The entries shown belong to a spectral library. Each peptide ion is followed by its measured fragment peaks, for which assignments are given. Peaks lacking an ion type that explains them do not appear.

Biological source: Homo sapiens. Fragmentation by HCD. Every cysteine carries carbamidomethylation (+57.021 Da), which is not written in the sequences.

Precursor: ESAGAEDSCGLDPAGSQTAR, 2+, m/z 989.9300
(101.072 5) = imm(Q)
(129.066 5) = AG internal
(175.119 7) = y1
(199.073 5) = b2-H2O
(200.104 1) = AGA internal
(201.087 4) = AE internal
(216.098 3) = SQ internal
(217.083 2) = b2
(226.119 4) = PAG internal
(245.076 2) = ED internal
(246.157 4) = y2
(258.108 3) = GAE internal
(270.108 7) = b3-H2O
(316.116 1) = AED internal
(327.130 15) = b4-H2O
(329.147 1) = AGAE internal
(347.202 6) = y3
(373.135 2) = GAED internal
(398.168 10) = b5-H2O
(441.210 1) = PAGSQ internal
(446.174 1) = CGLD internal
(475.264 4) = y4
(527.208 3) = b6-H2O
(562.294 5) = y5
(619.315 13) = y6
(690.350 4) = y7
(769.394 4) = y8-H2O
(770.378 4) = y8-NH3
(787.406 100) = y8
(902.433 16) = y9
(1015.515 2) = y10
(1072.546 12) = y11
(1232.567 5) = y12
(1319.600 5) = y13
(1434.624 3) = y14
(1563.656 3) = y15
Estimated probability: 0.90

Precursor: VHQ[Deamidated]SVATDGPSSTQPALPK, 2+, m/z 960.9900
(147.113 8) = y1
(226.156 11) = y2-H2O
(237.136 77) = b2
(244.166 100) = y2
(357.252 8) = y3
(366.179 68) = b3
(435.200 13) = b4-H2O
(453.213 30) = b4
(524.284 10) = a5
(525.344 56) = y5
(534.268 31) = b5-H2O
(552.278 37) = b5
(623.318 35) = b6
(839.398 56) = b8
(896.415 12) = b9
(951.980 30) = precursor-H2O++
(1025.565 18) = y10
(1082.586 64) = y11
(1197.613 15) = y12
(1298.671 39) = y13
(1369.705 38) = y14
(1396.637 34) = b14
(1555.802 18) = y16
(1677.798 30) = b17
(1684.829 27) = y17
Estimated probability: 0.99

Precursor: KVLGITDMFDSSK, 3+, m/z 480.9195
(120.081 58) = imm(F)
(129.102 34) = y1-H2O
(130.087 10) = y1-NH3
(143.118 7) = LG-CO internal
(147.113 16) = y1
(157.061 1) = SS-H2O internal
(171.113 7) = LG internal
(175.072 2) = SS internal
(185.165 2) = VL-CO internal
(189.087 7) = TD-CO internal
(199.071 5) = TD-H2O internal
(200.176 8) = a2
(210.160 2) = b2-H2O
(213.160 1) = VL internal
(216.134 7) = y2-H2O
(217.082 16) = TD internal
(219.080 13) = DM-CO internal
(228.170 2) = b2
(234.146 20) = y2
(235.107 2) = FD-CO internal
(247.075 7) = DM internal
(251.122 6) = MF-CO internal
(263.103 12) = FD internal
(270.181 5) = VLG internal
(272.161 2) = GIT internal
(279.116 2) = MF internal
(284.199 3) = LGI internal
(292.139 5) = y5++
(297.702 2) = b6-H2O++
(298.195 2) = b6-NH3++
(303.168 2) = y3-H2O
(306.707 2) = b6++
(313.260 6) = a3
(321.177 51) = y3
(323.244 5) = b3-H2O
(330.111 2) = TDM-H2O internal
(341.254 12) = b3
(348.121 2) = TDM internal
(350.134 5) = FDS internal
(357.659 2) = y6++
(370.281 7) = a4
(381.250 4) = b4-NH3
(385.245 2) = LGIT internal
(387.188 4) = GITD internal
(394.142 3) = DMF internal
(398.276 29) = b4
(418.192 5) = y4-H2O
(419.173 6) = y4-NH3
(436.204 62) = y4
(483.366 24) = a5
(493.353 2) = b5-H2O
(511.362 53) = b5
(565.262 6) = y5-H2O
(583.273 100) = y5
(594.397 7) = b6-H2O
(612.406 6) = b6
(709.426 5) = b7-H2O
(714.313 46) = y6
(727.434 47) = b7
(811.330 5) = y7-H2O
(829.341 40) = y7
(858.479 10) = b8
(912.372 2) = y8-H2O
(930.389 10) = y8
Estimated probability: 0.99